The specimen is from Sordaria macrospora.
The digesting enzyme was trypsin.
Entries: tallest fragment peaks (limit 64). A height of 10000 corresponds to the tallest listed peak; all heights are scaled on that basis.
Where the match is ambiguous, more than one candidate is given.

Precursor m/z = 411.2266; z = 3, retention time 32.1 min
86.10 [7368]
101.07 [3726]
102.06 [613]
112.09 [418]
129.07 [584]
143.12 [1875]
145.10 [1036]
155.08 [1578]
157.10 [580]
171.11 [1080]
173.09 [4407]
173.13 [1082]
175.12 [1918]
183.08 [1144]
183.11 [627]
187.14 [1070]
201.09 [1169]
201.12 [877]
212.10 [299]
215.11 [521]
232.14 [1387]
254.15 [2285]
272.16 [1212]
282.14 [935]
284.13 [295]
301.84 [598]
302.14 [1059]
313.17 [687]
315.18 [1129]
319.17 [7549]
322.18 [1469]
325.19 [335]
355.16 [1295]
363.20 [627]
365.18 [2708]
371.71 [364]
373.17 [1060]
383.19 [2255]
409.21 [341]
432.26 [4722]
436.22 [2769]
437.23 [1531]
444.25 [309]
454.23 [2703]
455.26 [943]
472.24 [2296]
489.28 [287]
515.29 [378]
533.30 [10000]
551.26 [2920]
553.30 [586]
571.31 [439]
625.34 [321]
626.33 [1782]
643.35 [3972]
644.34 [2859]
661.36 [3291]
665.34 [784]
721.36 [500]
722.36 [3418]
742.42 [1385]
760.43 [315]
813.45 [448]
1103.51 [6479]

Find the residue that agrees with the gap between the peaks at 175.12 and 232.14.
gap=57.02; residue=glycine (G); residue mass=57.02

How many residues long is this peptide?
Residues: 12.

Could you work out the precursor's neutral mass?
The expression (m/z − 1.00728) × 3 evaluates to 1230.658 Da.

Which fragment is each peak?
y5 533.30, y3 319.17, imm L/I 86.10, y4 432.26, a2 173.09, y6-H2O 643.35, imm Q 101.07, y6 661.36, y6-NH3 644.34, b5-H2O 454.23, b5 472.24, b4-H2O 383.19, y1 175.12, internal AV-CO 143.12, y6-H2O++ 322.18, y2 232.14, y7-H2O 742.42, a3 272.16, b2 201.09, b2-H2O 183.08, internal VT-CO 173.13, internal AV 171.11, y3-NH3 302.14, b3-H2O 282.14, internal VT 201.12, internal VT-H2O 183.11, a1 102.06, b6-H2O 553.30, y2-NH3 215.11, b6 571.31, imm R-NH3 112.09, y5-H2O 515.29, y7-H2O++ 371.71, y7 760.43, a5 444.25

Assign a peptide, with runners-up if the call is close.
EAVTAVQTLSGR - 99%

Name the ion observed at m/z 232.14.
mz=232.14; ion=y2; description=the last 2 residues (GR), charge 1+